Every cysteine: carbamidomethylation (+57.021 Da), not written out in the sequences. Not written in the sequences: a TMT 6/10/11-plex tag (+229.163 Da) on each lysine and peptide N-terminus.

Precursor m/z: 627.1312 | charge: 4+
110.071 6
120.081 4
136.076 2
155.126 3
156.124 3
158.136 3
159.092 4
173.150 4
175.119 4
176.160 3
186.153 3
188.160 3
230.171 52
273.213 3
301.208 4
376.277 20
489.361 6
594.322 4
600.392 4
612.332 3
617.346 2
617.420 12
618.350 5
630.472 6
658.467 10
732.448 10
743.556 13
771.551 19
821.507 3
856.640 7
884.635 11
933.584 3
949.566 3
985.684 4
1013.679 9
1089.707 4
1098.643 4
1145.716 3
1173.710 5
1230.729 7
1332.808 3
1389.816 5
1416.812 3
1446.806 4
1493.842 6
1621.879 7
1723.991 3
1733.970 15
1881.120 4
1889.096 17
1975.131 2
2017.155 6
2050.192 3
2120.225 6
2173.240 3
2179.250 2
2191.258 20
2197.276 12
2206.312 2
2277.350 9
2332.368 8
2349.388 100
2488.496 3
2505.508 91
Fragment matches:
m/z 376.277: y1
m/z 489.361: y2
m/z 617.420: y3
m/z 732.448: y4
m/z 1089.707: y5
m/z 1332.808: y7
m/z 1621.879: y9
m/z 301.208: b1
m/z 658.467: b2
m/z 771.551: b3
m/z 884.635: b4
m/z 1013.679: b5
m/z 1173.710: b6
m/z 1230.729: b7
m/z 1416.812: b8
m/z 1889.096: b10
m/z 2017.155: b11
m/z 600.392: y3-NH3
m/z 273.213: a1
m/z 630.472: a2
m/z 743.556: a3
m/z 856.640: a4
m/z 985.684: a5
m/z 1145.716: a6
m/z 2505.508: precursor
m/z 159.092: imm. W
m/z 230.171: tag ion
Possible sequences:
- AKLIECGWKDQLK	99%
Molecular formula: C103[13C]16H197N23[15N]4O28S
Monoisotopic mass: 2504.4960 Da
Mass error: -0.1 ppm
Explained intensity: 55%
Backbone bonds with an ion: 12 of 12
Organism: Homo sapiens
Observed mass: 2504.496 Da

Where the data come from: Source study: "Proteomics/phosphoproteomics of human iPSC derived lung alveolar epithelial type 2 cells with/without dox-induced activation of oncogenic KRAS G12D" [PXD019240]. Material from Homo sapiens was analysed. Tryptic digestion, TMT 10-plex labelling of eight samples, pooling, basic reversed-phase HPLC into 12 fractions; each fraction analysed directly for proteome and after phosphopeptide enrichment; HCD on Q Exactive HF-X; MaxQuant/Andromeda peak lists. Sample conditions: strain: iPSC line with NKX2-1 GFP and SFTPC tdTomato reporters; material: iPSC-derived alveolar epithelial type 2 cells; genotype: doxycycline-inducible KRAS G12D in AAVS1; extract: whole proteome; tmt mix: doxycycline vs vehicle. Digestion of the proteins employed trypsin. Mass spectrometer used: Q Exactive HF-X. Fragment peaks have been charge-reduced to 1+ wherever their charge could be determined.